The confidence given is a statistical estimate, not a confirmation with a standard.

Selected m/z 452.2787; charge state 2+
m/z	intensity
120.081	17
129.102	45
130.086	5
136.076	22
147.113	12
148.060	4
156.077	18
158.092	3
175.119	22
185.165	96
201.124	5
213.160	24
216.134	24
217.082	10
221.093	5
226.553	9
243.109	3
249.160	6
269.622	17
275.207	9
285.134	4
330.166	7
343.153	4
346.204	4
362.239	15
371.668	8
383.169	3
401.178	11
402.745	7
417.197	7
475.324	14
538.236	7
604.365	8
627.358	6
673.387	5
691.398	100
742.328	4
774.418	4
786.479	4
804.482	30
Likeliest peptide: VLSEISKK
Estimated probability: 0.99
PTMs: none; Molecular formula: C40H74N10O13; Monoisotopic mass: 902.5437 Da; Precursor error: -0.9 ppm; Intensity explained: 71%; Order taken from the database: none
Peak assignments:
691.398,y6
185.165,a2
129.102,y1-H2O
804.482,y7
213.160,b2
216.134,int SK
362.239,y3
475.324,y4
147.113,y1
217.082,int SE
275.207,y2
604.365,y5
330.166,int LSE
402.745,y7(2+)
417.197,int SEIS
673.387,y6-H2O
130.086,y1-NH3
201.124,int LS
786.479,y7-H2O
346.204,y6(2+)

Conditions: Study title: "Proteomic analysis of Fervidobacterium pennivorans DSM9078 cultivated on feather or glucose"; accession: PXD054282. Sample: Fervidobacterium pennivorans DSM 9078. The sample: strain: DSM 9078; genome: CP003260. Cleavage enzyme: trypsin. Analysis was carried out on Orbitrap Exploris 480.